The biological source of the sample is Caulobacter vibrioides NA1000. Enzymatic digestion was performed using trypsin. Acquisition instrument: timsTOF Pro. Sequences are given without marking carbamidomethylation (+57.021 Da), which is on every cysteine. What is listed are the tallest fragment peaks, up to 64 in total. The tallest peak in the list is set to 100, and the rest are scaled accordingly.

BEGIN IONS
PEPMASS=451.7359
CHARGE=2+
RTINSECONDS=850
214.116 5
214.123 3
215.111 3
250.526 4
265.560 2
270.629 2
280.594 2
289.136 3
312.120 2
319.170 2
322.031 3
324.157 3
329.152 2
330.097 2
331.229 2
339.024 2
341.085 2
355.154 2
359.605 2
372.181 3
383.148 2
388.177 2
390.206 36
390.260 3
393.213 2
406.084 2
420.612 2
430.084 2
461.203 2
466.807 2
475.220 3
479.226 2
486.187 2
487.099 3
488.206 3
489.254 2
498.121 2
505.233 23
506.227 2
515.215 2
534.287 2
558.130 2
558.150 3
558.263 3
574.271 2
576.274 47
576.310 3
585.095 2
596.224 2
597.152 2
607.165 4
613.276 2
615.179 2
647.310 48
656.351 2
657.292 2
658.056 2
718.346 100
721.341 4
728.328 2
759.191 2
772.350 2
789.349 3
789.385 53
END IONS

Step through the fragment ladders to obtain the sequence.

Taking the precursor at m/z 451.7359 with its charge of 2+, we get a neutral mass of 901.457 Da.

For the y series, read from the C-terminus and start from water plus a proton (19.018):
y ion 319.170: +300.152 = residues not identified by this step
y ion 390.206: +71.036 = A
y ion 505.233: +115.027 = D
y ion 576.274: +71.041 = A
y ion 647.310: +71.036 = A
y ion 718.346: +71.036 = A
y ion 789.385: +71.039 = A
Remaining mass between the last y ion and MH+: 113.08 = L/I

Reading, N- to C-terminus: LAAAADA[300.152 Da] (unresolved stretches are given as masses). Leu and Ile weigh the same, so both are written L.

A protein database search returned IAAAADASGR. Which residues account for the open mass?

300.152: SGR, 300.155 by calculation
Its calculated mass is 901.462 Da, and the precursor gives 901.457.

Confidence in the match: 0.99
Annotated peaks: 319.17 = y3, 390.21 = y4, 505.23 = y5, 576.27 = y6, 647.31 = y7, 324.16 = y7^2, 718.35 = y8, 789.39 = y9, 215.11 = y2-NH3, 488.21 = y5-NH3, 558.26 = y6-H2O, 772.35 = y9-NH3, 214.12 = int. AAA